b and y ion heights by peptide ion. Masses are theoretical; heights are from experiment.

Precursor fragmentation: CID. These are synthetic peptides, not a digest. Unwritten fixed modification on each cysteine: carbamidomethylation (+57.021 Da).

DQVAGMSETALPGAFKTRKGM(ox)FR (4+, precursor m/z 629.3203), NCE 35
BEGIN PEAKS
235.115(0.96) [y3^2]
244.093(100.00) [b2]
304.501(1.18) [y7^3]
322.187(0.38) [y2]
343.161(72.61) [b3]
347.199(1.08) [y8^3]
396.222(3.82) [y9^3]
414.198(30.49) [b4]
419.901(0.43) [y10^3]
438.908(1.93) [y11^3]
456.248(2.74) [y7^2]
471.220(35.33) [b5]
471.259(35.33) [y12^3]
526.244(4.67) [y4]
532.633(9.20) [y14^3]
566.315(16.76) [y15^3]
593.829(4.89) [y9^2]
602.260(16.63) [b6]
609.330(31.76) [y16^3]
620.981(33.23) [b18^3]
629.348(0.32) [y10^2]
654.339(3.27) [y5]
657.859(6.36) [y11^2]
682.020(54.93) [y18^3]
682.686(24.51) [b20^3]
689.292(31.35) [b7]
701.028(3.48) [y19^3]
706.385(89.70) [y12^2]
731.698(3.14) [b21^3]
762.927(26.34) [y13^2]
798.446(16.77) [y14^2]
800.416(5.40) [y22^3]
802.393(7.53) [b16^2]
810.440(2.27) [y6]
818.335(2.28) [b8]
848.969(23.00) [y15^2]
913.491(7.58) [y16^2]
919.383(2.10) [b9]
957.007(15.23) [y17^2]
990.420(5.68) [b10]
1022.527(0.41) [y18^2]
1023.525(0.78) [b20^2]
1039.583(0.41) [y8]
1051.038(4.05) [y19^2]
1086.556(5.26) [y20^2]
1103.504(2.30) [b11]
1170.577(0.19) [b22^2]
1186.651(0.24) [y9]
1314.710(0.13) [y11]
END PEAKS

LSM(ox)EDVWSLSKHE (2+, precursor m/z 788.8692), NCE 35
BEGIN PEAKS
285.119(33.33) [y2]
348.159(3.05) [b3]
413.214(12.33) [y3]
477.201(8.50) [b4]
493.259(1.77) [y8^2]
500.246(33.45) [y4]
592.228(21.78) [b5]
613.330(18.81) [y5]
615.293(7.69) [y10^2]
688.811(32.18) [y11^2]
691.297(23.47) [b6]
700.362(97.46) [y6]
715.343(18.38) [b12^2]
732.327(53.37) [y12^2]
877.376(42.72) [b7]
886.442(100.00) [y7]
964.408(8.36) [b8]
985.510(49.88) [y8]
1077.492(10.10) [b9]
1100.537(30.69) [y9]
1164.524(4.98) [b10]
1229.580(19.52) [y10]
1292.619(6.88) [b11]
1376.615(2.89) [y11]
1429.678(0.14) [b12]
1463.647(0.66) [y12]
END PEAKS

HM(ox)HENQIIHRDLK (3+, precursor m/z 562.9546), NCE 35
BEGIN PEAKS
260.197(25.49) [y2]
266.166(0.65) [y4^2]
276.105(0.41) [b4^2]
285.102(5.08) [b2]
333.127(0.96) [b5^2]
334.696(1.20) [y5^2]
375.224(1.42) [y3]
391.238(2.57) [y6^2]
397.156(14.76) [b6^2]
422.160(1.45) [b3]
447.780(2.77) [y7^2]
453.698(11.22) [b7^2]
510.240(6.82) [b8^2]
531.325(22.78) [y4]
551.203(15.33) [b4]
568.830(0.97) [y9^2]
578.769(2.61) [b9^2]
633.352(1.75) [y10^2]
665.246(4.10) [b5]
668.384(8.14) [y5]
701.881(26.98) [y11^2]
714.333(100.00) [b11^2]
770.875(10.22) [b12^2]
775.399(16.21) [y12^2]
781.468(10.46) [y6]
793.305(1.88) [b6]
894.552(1.61) [y7]
906.389(1.64) [b7]
1019.473(1.13) [b8]
1022.611(0.11) [y8]
1136.653(0.26) [y9]
1156.532(0.37) [b9]
1265.696(0.19) [y10]
END PEAKS

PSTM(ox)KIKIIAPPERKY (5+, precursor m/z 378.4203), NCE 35
BEGIN PEAKS
156.097(0.05) [y3^3]
182.081(2.70) [y1]
185.092(2.75) [b2]
199.111(4.02) [y4^3]
231.462(0.26) [y5^3]
233.642(14.37) [y3^2]
263.813(6.82) [y6^3]
268.155(3.81) [b7^3]
281.139(0.92) [b5^2]
286.140(0.86) [b3]
287.492(1.00) [y7^3]
298.164(0.68) [y4^2]
305.849(5.90) [b8^3]
310.176(0.58) [y2]
325.187(2.93) [y8^3]
337.681(3.00) [b6^2]
343.544(5.54) [b9^3]
346.690(19.65) [y5^2]
367.223(3.82) [b10^3]
395.216(100.00) [y6^2]
399.574(5.31) [b11^3]
430.735(44.43) [y7^2]
443.275(5.07) [y11^3]
458.270(9.40) [b8^2]
466.277(4.71) [y3]
474.939(3.45) [b13^3]
485.973(10.41) [y12^3]
487.277(7.05) [y8^2]
514.812(3.10) [b9^2]
534.985(2.86) [y13^3]
543.819(7.00) [y9^2]
550.331(12.25) [b10^2]
561.270(1.56) [b5]
568.667(0.66) [y14^3]
569.671(0.44) [b15^3]
595.320(0.95) [y4]
598.857(1.37) [b11^2]
607.866(0.54) [y10^2]
647.384(0.19) [b12^2]
664.408(0.31) [y11^2]
674.354(1.88) [b6]
692.373(10.83) [y5]
711.905(0.35) [b13^2]
728.456(0.03) [y12^2]
789.425(1.64) [y6]
802.449(0.32) [b7]
852.497(0.08) [y14^2]
860.462(0.31) [y7]
915.533(0.15) [b8]
1086.631(0.02) [y9]
END PEAKS

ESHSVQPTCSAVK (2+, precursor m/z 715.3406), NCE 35
BEGIN PEAKS
217.082(1.97) [b2]
246.181(7.27) [y2]
317.218(0.98) [y3]
354.141(10.27) [b3]
441.173(6.90) [b4]
540.241(26.59) [b5]
557.235(1.38) [b10^2]
564.281(8.07) [y5]
592.754(8.34) [b11^2]
607.303(69.14) [y11^2]
642.288(7.57) [b12^2]
650.819(45.95) [y12^2]
665.329(4.32) [y6]
668.300(24.12) [b6]
762.381(100.00) [y7]
765.353(1.11) [b7]
890.440(82.67) [y8]
989.508(42.36) [y9]
1076.541(38.84) [y10]
1113.463(5.57) [b10]
1184.500(3.56) [b11]
1213.599(1.91) [y11]
END PEAKS

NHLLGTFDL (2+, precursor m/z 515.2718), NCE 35
BEGIN PEAKS
247.129(50.34) [y2]
252.109(5.61) [b2]
268.153(0.41) [b5^2]
318.677(0.13) [b6^2]
365.193(14.69) [b3]
392.211(4.97) [b7^2]
394.197(38.94) [y3]
449.725(100.00) [b8^2]
478.277(61.62) [b4]
495.245(7.01) [y4]
535.299(14.04) [b5]
552.266(29.71) [y5]
636.346(59.03) [b6]
665.350(7.62) [y6]
778.435(3.96) [y7]
783.415(65.48) [b7]
898.442(97.85) [b8]
915.493(0.49) [y8]
END PEAKS

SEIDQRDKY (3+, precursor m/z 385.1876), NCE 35
BEGIN PEAKS
182.081(1.00) [y1]
213.105(0.04) [y3^2]
217.082(16.86) [b2]
291.156(0.16) [y4^2]
310.176(0.68) [y2]
330.166(1.36) [b3]
355.185(49.71) [y5^2]
365.180(0.13) [b6^2]
412.698(9.19) [y6^2]
422.693(0.17) [b7^2]
425.203(0.17) [y3]
445.193(9.42) [b4]
469.241(100.00) [y7^2]
486.741(0.98) [b8^2]
533.762(4.94) [y8^2]
573.251(0.04) [b5]
581.304(0.06) [y4]
709.363(0.11) [y5]
729.353(0.01) [b6]
824.390(0.06) [y6]
844.380(0.01) [b7]
END PEAKS

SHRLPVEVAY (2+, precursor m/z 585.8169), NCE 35
BEGIN PEAKS
182.081(1.60) [y1]
225.098(0.95) [b2]
253.118(2.96) [y2]
296.172(0.05) [b5^2]
345.706(0.86) [b6^2]
352.187(1.02) [y3]
381.199(1.90) [b3]
410.227(7.32) [b7^2]
459.761(56.35) [b8^2]
481.229(5.33) [y4]
494.283(4.11) [b4]
495.280(100.00) [b9^2]
542.301(0.56) [y9^2]
580.298(0.01) [y5]
591.336(0.07) [b5]
677.350(2.44) [y6]
690.405(3.27) [b6]
790.435(1.38) [y7]
819.447(5.88) [b7]
918.516(7.50) [b8]
946.536(2.04) [y8]
989.553(2.30) [b9]
END PEAKS

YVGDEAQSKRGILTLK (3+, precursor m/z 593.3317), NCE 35
BEGIN PEAKS
181.126(0.01) [y3^2]
260.197(0.08) [y2]
263.139(2.92) [b2]
294.210(0.03) [y5^2]
320.160(0.21) [b3]
361.245(0.14) [y3]
400.771(0.26) [y7^2]
435.187(0.55) [b4]
464.819(0.09) [y8^2]
474.329(0.16) [y4]
508.335(0.78) [y9^2]
564.230(0.37) [b5]
567.781(0.27) [b10^2]
572.364(0.86) [y10^2]
587.413(0.23) [y5]
596.291(0.02) [b11^2]
607.883(2.50) [y11^2]
635.267(0.14) [b6]
644.434(0.21) [y6]
652.833(0.09) [b12^2]
672.404(3.99) [y12^2]
709.375(0.28) [b13^2]
729.917(2.35) [y13^2]
758.428(100.00) [y14^2]
763.326(0.12) [b7]
800.535(0.17) [y7]
807.962(6.44) [y15^2]
816.441(1.93) [b15^2]
850.358(0.03) [b8]
928.630(0.03) [y8]
978.453(0.03) [b9]
1015.662(0.05) [y9]
1134.554(0.01) [b10]
1143.721(0.02) [y10]
1417.743(0.01) [b13]
END PEAKS